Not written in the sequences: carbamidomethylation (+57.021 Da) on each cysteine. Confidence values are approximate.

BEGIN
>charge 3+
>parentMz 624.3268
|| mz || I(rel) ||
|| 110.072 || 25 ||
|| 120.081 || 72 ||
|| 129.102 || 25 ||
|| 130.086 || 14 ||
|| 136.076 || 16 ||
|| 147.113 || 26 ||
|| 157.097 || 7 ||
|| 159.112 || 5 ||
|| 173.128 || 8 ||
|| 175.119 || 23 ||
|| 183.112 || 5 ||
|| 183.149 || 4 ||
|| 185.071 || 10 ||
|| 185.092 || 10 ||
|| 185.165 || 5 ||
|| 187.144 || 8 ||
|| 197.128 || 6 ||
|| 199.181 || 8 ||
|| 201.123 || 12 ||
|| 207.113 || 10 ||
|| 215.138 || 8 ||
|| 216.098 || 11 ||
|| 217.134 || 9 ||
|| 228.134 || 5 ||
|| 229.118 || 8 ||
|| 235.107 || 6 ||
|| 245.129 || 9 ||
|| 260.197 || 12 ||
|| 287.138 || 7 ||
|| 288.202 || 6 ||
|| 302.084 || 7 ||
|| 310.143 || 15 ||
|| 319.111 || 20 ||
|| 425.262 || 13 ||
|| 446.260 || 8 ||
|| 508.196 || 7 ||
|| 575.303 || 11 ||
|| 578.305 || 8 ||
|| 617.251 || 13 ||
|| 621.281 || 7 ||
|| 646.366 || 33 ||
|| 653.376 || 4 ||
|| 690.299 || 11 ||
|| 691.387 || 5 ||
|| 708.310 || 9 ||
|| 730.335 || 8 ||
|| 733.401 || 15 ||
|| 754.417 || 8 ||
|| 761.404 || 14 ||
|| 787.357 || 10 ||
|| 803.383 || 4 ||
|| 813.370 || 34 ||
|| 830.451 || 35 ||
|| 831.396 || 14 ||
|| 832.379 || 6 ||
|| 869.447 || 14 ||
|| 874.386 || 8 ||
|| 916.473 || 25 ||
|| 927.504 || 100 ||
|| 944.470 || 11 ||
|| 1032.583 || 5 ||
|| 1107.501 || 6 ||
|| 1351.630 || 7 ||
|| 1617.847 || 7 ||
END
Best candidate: DRDETITIPPSPFLNR
ID confidence: 99%
Modifications: none | Error: +0.1 ppm | Matched intensity: 49% | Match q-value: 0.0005 | Order not shown by the fragments: D1-T5, T7-I8, P12-N15
Annotated peaks:
175.12,y1
646.37,y5
733.40,y6
830.45,y7
927.50,y8
617.25,b5
730.34,b6
944.47,b8
813.37,b7-H2O
916.47,a8
157.10,internal PS-CO
185.09,internal PS
187.14,internal TI-CO
197.13,internal TI-H2O
215.14,internal TI
217.13,internal PF-CO
228.13,internal LN
245.13,internal PF
120.08,imm(F)

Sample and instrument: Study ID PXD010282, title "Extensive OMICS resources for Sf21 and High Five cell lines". The study covers Spodoptera frugiperda and Trichoplusia ni. Sample details: strain: Sf21; material: cells; extract: tryptic peptides, high pH reversed-phase prefractionated; method: MaxQuant Andromeda peak list, HCD FTMS. Protease: trypsin. The peak lists were processed by MaxQuant, which moves fragments of known charge to their 1+ m/z.